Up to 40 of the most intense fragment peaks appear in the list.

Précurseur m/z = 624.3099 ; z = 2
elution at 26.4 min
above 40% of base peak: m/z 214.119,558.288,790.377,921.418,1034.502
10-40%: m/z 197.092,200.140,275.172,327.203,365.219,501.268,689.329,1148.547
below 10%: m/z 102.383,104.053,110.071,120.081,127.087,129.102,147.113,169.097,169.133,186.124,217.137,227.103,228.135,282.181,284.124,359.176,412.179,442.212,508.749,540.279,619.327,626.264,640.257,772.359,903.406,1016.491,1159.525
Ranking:
1. VNLMTMGPEGAK 99%
Molecular formula: C52H90N14O17S2; Theoretical neutral mass: 1246.6050 Da; Bonds covered: 9 of 11; Order taken from the database: P8-E9, G10-A11
Fragment matches:
- 104.053: imm(M)
- 129.102: y1-H2O
- 147.113: y1
- 186.124: a2
- 197.092: b2-NH3
- 200.140: y2-H2O
- 214.119: b2
- 227.103: int. PE
- 228.135: int. NL
- 275.172: y3
- 284.124: int. GPE
- 327.203: b3
- 359.176: int. NLM
- 501.268: y5
- 508.749: y10-H2O 2+
- 540.279: y6-H2O
- 558.288: y6
- 689.329: y7
- 790.377: y8
- 903.406: y9-H2O
- 921.418: y9
- 1016.491: y10-H2O
- 1034.502: y10
- 1148.547: y11

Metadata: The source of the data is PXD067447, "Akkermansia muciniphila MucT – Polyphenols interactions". The sample material stems from Akkermansia muciniphila ATCC BAA-835. Sample conditions: strain: MucT (ATCC BAA-835); material: cells; medium: basal medium; treatment: vehicle control; time: 21 h. Digestion of the proteins employed trypsin. Fragment spectra were generated by HCD and measured on Orbitrap Exploris 480.